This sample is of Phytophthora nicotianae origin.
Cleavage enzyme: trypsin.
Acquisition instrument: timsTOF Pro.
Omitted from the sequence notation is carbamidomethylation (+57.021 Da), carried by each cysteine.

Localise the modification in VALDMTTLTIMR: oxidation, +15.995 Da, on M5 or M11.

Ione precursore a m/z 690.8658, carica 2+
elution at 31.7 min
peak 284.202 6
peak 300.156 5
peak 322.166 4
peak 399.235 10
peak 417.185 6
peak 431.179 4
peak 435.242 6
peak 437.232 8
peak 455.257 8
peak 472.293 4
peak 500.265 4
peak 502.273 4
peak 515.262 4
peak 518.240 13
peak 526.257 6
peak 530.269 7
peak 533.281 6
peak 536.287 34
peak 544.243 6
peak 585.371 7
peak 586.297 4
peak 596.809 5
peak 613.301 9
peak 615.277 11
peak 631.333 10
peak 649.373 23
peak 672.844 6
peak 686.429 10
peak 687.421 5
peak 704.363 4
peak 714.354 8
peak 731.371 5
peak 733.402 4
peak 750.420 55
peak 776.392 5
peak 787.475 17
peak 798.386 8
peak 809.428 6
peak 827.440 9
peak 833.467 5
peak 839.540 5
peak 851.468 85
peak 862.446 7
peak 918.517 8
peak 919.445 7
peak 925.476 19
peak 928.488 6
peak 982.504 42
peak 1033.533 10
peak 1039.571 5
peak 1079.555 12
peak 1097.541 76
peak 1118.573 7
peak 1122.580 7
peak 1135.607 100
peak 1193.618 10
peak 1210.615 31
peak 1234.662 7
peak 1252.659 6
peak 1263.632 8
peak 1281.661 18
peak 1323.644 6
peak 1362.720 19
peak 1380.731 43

Compatible with y4 at 536.287, y6 at 750.420 and y7 at 851.468: M11. Not compatible: M5. Position of the modification: M11. Written out: VALDMTTLTIM(ox)R.

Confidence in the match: almost certain
Ion assignments:
| m/z | ion |
|---|---|
| 284.20 | b3 |
| 300.16 | internal-ALD |
| 435.24 | y3 |
| 472.29 | y4-64 |
| 502.27 | a5 |
| 530.27 | b5 |
| 536.29 | y4 |
| 585.37 | y5-64 |
| 596.81 | y10-18^2 |
| 613.30 | b6-18 |
| 649.37 | y5 |
| 714.35 | b7-18 |
| 733.40 | y6-17 |
| 750.42 | y6 |
| 787.48 | y7-64 |
| 827.44 | b8-18 |
| 833.47 | y7-18 |
| 851.47 | y7 |
| 918.52 | y8-64 |
| 928.49 | b9-18 |
| 982.50 | y8 |
| 1033.53 | y9-64 |
| 1097.54 | y9 |
| 1210.62 | y10 |
| 1263.63 | y11-18 |
| 1281.66 | y11 |
| 1380.73 | p |